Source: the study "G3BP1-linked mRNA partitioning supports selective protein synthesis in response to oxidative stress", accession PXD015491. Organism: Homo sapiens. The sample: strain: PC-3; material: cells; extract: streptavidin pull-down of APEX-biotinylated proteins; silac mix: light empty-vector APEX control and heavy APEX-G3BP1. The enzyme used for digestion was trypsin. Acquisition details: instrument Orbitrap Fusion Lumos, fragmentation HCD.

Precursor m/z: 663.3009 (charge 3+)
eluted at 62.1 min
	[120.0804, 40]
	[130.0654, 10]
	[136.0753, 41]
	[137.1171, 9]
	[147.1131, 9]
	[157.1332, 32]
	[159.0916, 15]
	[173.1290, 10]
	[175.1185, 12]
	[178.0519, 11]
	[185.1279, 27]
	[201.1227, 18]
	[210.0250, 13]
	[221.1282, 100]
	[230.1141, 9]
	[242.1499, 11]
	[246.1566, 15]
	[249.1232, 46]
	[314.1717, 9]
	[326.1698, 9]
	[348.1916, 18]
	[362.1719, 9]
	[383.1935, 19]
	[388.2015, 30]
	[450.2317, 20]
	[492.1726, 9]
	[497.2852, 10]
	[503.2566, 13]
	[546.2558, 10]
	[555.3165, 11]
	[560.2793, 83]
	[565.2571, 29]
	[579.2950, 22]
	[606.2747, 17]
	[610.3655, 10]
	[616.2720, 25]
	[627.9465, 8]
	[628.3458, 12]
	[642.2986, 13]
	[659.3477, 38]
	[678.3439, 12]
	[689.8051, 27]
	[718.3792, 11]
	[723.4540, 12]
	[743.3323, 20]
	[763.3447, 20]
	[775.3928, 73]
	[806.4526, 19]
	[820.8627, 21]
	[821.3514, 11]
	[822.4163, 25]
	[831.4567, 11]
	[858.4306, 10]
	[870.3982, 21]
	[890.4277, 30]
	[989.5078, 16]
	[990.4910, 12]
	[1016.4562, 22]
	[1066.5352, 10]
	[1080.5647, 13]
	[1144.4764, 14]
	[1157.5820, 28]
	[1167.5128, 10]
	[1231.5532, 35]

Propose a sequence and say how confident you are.
#1 TFVDFFSQC[Carbamidomethyl]LHEEYR[Label:13C(6)15N(4)], probability 99%

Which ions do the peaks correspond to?
y1	185.1279
y4	606.2747
y5	743.3323
y7	1016.4562
y9	1231.5532
y9++	616.2720
y10++	689.8051
y11++	763.3447
y13++	870.3982
b2	249.1232
b3	348.1916
b13++	820.8627
y3-H2O++	230.1141
a2	221.1282
FVD internal	362.1719
F immonium	120.0804
Y immonium	136.0753

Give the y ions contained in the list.
y1, y4, y5, y7, y9, y10, y11 and y13.